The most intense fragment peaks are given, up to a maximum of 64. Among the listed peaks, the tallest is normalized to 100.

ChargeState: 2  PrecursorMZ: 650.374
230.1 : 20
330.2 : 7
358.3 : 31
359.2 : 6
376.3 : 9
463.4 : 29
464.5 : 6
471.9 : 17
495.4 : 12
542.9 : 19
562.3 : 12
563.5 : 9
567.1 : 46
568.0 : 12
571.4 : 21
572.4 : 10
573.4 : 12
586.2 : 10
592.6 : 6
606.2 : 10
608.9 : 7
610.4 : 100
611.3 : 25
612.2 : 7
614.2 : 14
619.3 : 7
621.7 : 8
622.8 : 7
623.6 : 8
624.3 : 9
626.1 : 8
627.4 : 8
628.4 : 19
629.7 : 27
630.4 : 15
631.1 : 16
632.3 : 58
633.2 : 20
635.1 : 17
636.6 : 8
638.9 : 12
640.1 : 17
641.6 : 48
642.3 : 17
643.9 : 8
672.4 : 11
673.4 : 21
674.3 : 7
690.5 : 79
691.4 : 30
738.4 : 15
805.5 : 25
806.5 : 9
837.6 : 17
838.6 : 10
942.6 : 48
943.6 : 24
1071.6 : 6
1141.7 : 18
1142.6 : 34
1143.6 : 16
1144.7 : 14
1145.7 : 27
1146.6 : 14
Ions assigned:
mz,ion
376.3,y1 +K(+229.16)
463.4,y2 +S
562.3,y3 +V
690.5,y4 +Q
805.5,y5 +D
942.6,y6 +H
471.9,y6^2
358.3,b1 +(+229.16)-Q
495.4,b2 +H
610.4,b3 +D
738.4,b4 +Q
837.6,b5 +V
330.2,a1
641.6,p-H2O^2
359.2,b1 iso1
464.5,y2 iso1
611.3,b3 iso1
691.4,y4 iso1
806.5,y5 iso1
838.6,b5 iso1
943.6,y6 iso1
Suggested sequence: (+229.16)-QHDQVSK(+229.16) (99%)
Mods: a TMT 6/10/11-plex tag on the N-terminus and a TMT 6/10/11-plex tag on K7
Calculated monoisotopic mass: 1298.7348 Da
Intensity explained: 46%
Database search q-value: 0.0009
From protein: Ankycorbin (RAI14, Q9P0K7)
Protein positions: 255-261
Protein's organism: Homo sapiens
Neutral mass: 1298.733 Da

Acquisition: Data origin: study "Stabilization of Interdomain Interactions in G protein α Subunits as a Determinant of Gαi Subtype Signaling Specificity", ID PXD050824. Species of origin: Homo sapiens. Proteins were subjected to digestion with trypsin. Precursors were fragmented using CID; instrument: Orbitrap Fusion. Fragments were measured at unit resolution, so match them within 0.5 m/z.